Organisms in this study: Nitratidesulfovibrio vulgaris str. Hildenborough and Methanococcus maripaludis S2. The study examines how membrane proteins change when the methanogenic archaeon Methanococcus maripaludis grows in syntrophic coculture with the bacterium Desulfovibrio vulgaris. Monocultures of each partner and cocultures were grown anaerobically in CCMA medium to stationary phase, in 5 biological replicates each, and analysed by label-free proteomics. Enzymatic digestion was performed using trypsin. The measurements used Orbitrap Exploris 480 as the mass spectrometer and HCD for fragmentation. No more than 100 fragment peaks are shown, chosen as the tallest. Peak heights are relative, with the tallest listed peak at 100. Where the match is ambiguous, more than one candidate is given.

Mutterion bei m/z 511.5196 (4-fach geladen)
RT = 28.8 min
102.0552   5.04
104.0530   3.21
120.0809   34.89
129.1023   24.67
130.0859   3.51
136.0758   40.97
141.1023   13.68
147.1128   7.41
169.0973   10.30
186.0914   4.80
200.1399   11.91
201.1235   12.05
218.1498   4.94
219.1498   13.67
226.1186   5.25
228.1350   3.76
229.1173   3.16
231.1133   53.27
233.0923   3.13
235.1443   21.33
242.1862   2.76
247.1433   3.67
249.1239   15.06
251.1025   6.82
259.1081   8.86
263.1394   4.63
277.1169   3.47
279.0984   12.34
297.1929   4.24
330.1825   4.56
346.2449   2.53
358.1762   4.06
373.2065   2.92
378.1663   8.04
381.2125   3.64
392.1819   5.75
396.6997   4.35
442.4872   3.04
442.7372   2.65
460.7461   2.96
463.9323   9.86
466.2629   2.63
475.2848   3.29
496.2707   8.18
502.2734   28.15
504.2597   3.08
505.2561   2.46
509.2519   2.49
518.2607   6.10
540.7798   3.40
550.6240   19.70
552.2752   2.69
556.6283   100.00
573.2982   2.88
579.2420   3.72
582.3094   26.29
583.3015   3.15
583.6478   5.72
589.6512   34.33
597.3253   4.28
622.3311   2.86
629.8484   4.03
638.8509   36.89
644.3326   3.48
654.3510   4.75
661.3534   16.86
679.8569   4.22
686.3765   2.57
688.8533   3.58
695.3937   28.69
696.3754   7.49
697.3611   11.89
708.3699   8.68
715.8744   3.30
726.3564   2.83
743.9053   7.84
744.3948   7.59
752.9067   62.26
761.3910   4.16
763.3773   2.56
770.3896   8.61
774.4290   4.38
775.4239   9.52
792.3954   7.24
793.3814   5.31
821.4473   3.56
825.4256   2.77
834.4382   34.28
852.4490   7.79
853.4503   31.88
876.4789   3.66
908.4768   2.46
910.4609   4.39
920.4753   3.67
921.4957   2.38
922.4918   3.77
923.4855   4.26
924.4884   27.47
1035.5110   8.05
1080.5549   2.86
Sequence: EFVYDILKDKMGEEKAK (very high)
Formula: C92H147N21O29S
Monoisotopic mass: 2042.0394 Da
Mass error: +4.8 ppm
Intensity explained: 66%
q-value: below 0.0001
Protein: ClpP class serine protease (MMP0023, Q6M194)
Organism: Methanococcus maripaludis
Peak labels:
mz,ion
147.1128,y1 +K
218.1498,y2 +A
346.2449,y3 +K
475.2848,y4 +E
661.3534,y6 +GE
792.3954,y7 +M
396.6997,y7²⁺
460.7461,y8²⁺ +K
1035.5110,y9 +D
518.2607,y9²⁺
582.3094,y10²⁺ +K
638.8509,y11²⁺ +L
695.3937,y12²⁺ +I
463.9323,y12³⁺
752.9067,y13²⁺ +D
502.2734,y13³⁺
834.4382,y14²⁺ +Y
556.6283,y14³⁺
589.6512,y15³⁺ +V
442.4872,y15⁴⁺
277.1169,b2 +EF
129.1023,y1-H2O
130.0859,y1-NH3
200.1399,y2-H2O
201.1235,y2-NH3
509.2519,y9-H2O²⁺
573.2982,y10-H2O²⁺
629.8484,y11-H2O²⁺
743.9053,y13-H2O²⁺
744.3948,y13-NH3²⁺
825.4256,y14-H2O²⁺
259.1081,b2-H2O
358.1762,b3-H2O
102.0552,a1
249.1239,a2
219.1498,int(FV-CO)
229.1173,int(DI)
235.1443,int(VY-CO)
242.1862,int(LK)
247.1433,int(FV)
251.1025,int(YD-CO)
263.1394,int(VY)
279.0984,int(YD)
378.1663,int(VYD)
392.1819,int(YDI)
104.0530,imm(M)
120.0809,imm(F)
136.0758,imm(Y)
442.7372,y15⁴⁺ iso1